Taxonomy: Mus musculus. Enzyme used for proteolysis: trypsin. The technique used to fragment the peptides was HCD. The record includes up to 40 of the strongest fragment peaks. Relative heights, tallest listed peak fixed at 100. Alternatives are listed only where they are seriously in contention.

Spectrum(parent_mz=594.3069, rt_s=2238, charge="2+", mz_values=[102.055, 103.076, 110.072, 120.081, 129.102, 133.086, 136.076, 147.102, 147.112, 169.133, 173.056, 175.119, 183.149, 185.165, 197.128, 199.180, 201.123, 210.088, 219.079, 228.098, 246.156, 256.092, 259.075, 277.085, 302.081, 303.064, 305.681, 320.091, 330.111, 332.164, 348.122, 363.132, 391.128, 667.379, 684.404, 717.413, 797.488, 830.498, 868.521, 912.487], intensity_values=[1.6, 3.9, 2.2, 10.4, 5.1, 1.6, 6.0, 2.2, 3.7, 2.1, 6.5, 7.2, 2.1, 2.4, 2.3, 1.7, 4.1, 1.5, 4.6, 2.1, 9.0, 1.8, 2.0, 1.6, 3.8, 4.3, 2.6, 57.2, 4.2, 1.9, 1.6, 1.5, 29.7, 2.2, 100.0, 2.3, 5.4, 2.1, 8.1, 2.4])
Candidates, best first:
  (carb)-EM(ox)AIPVLEAR (90%)
Modifications: carbamylation on the N-terminus and oxidation on M2
Molecular formula: C50H86N14O17S
Theoretical neutral mass: 1186.6016 Da
Precursor error: -2.0 ppm
From protein: Delta-1-pyrroline-5-carboxylate synthase (Aldh18a1, Q9Z110)
Taxon: Mus musculus
Peak labels: 102.055 Imm-E, 169.133 internal PV-CO, 173.056 b1, 175.119 y1, 197.128 internal PV, 219.079 internal M(ox)A, 246.156 y2, 256.092 b2-CH4SO, 302.081 b2-H2O, 320.091 b2, 332.164 internal M(ox)AI, 363.132 a3, 391.128 b3, 667.379 y6-NH3, 684.404 y6, 797.488 y7, 868.521 y8